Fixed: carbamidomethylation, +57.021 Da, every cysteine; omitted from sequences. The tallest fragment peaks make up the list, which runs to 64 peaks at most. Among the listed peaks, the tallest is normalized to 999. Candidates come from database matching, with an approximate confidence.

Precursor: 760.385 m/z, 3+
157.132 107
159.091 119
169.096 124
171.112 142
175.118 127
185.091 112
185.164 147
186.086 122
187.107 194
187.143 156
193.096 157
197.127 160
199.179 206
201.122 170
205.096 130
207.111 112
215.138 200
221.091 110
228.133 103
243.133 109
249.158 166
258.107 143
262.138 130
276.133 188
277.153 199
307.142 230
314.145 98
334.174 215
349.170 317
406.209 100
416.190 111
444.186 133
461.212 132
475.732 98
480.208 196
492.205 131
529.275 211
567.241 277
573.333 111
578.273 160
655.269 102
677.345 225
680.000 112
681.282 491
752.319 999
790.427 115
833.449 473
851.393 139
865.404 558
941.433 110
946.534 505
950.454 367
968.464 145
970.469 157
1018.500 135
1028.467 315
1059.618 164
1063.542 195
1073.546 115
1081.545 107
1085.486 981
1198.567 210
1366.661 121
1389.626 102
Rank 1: VSFQEYLTLIGYLANSMSDK
Posterior probability: 0.90
Mods: none
Theoretical neutral mass: 2278.1191 Da
Share of listed intensity explained: 59%
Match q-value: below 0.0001
Source protein: Protein S100-A16-like (si:ch211-105c13.3, A0A671XBP9)
Protein positions: 63-82
Precursor neutral mass: 2278.133 Da
Order taken from the database: V1-S2, Q4-T8, D19-K20
Fragment annotation:
| m/z | ion |
|---|---|
| 752.319 | y7 |
| 1085.486 | y10 |
| 865.404 | y8 |
| 681.282 | y6 |
| 950.454 | b8-H2O |
| 349.170 | y3 |
| 1028.467 | y9 |
| 567.241 | y5 |
| 334.174 | b3 |
| 1198.567 | y11 |
| 215.138 | int. LT |
| 277.153 | int. YL |
| 480.208 | y4 |
| 1063.542 | b9-H2O |
| 187.107 | b2 |
| 276.133 | int. FQ |
| 249.158 | int. YL-CO |
| 197.127 | int. LT-H2O |
| 193.096 | int. GY-CO |
| 187.143 | int. LT-CO |
| 968.464 | b8 |
| 258.107 | int. QE |
| 171.112 | int. IG |
| 492.205 | int. SFQE |
| 262.138 | y2 |
| 169.096 | b2-H2O |
| 186.086 | int. AN |
| 221.091 | int. GY |
| 1081.545 | b9 |

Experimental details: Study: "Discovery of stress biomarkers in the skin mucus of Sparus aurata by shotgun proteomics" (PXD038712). Organism of origin: Sparus aurata. The sample: material: skin mucus; treatment: hypoxia. Protein cleavage by trypsin. The instrument was Q Exactive.